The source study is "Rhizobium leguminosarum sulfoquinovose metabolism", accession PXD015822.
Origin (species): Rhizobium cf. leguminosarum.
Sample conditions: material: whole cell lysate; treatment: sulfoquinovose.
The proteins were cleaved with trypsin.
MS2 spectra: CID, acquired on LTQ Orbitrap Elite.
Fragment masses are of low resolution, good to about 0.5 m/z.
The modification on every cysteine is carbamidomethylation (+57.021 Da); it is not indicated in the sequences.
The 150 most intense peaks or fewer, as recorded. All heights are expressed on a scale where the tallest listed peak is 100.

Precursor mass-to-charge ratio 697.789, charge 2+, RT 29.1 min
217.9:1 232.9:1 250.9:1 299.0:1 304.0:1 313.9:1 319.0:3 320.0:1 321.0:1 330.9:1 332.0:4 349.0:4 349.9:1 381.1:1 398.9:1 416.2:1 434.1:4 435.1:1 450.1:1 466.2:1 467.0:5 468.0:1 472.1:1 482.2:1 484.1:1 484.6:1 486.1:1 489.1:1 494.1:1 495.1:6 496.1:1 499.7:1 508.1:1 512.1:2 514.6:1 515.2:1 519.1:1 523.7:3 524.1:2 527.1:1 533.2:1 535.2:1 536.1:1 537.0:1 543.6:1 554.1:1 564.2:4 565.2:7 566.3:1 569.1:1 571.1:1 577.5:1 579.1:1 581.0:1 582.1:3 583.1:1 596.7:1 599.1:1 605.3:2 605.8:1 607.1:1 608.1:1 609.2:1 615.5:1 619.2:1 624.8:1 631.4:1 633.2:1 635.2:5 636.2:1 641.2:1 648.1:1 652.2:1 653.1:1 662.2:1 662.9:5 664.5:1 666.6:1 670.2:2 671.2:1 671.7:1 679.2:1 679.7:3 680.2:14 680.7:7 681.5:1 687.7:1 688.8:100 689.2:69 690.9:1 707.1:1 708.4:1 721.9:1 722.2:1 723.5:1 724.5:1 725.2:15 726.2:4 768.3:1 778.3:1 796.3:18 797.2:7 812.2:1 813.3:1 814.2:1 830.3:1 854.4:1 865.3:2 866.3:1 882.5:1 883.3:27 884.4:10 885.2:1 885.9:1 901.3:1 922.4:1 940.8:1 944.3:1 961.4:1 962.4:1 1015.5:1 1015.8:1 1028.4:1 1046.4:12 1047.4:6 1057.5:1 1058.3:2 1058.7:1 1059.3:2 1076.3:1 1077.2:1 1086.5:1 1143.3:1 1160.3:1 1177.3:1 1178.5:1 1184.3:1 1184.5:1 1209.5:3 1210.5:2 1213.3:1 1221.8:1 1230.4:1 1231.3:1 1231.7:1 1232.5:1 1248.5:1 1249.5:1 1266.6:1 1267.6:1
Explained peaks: 319.0 [y3 +TAK], 434.1 [y4 +D], 565.2 [y5 +M], 725.2 [y6 +C], 796.3 [y7 +A], 883.3 [y8 +S], 1046.4 [y9 +Y], 523.7 [y9²⁺], 1209.5 [y10 +Y], 605.3 [y10²⁺], 349.0 [b3 +QGY], 332.0 [b3-NH3], 495.1 [b4-NH3], 582.1 [b5-NH3], 1058.3 [b9-H2O], 688.8 [p-H2O²⁺], 435.1 [y4+i], 496.1 [b4-NH3+i], 566.3 [y5+i], 583.1 [b5-NH3+i], 726.2 [y6+i], 797.2 [y7+i], 884.4 [y8+i], 1047.4 [y9+i], 1210.5 [y10+i]
Proposed sequence: QGYYSACMDTAK
Certainty: confident
Other contenders: none
PTMs: only the fixed ones
Chemical formula: C58H87N15O21S2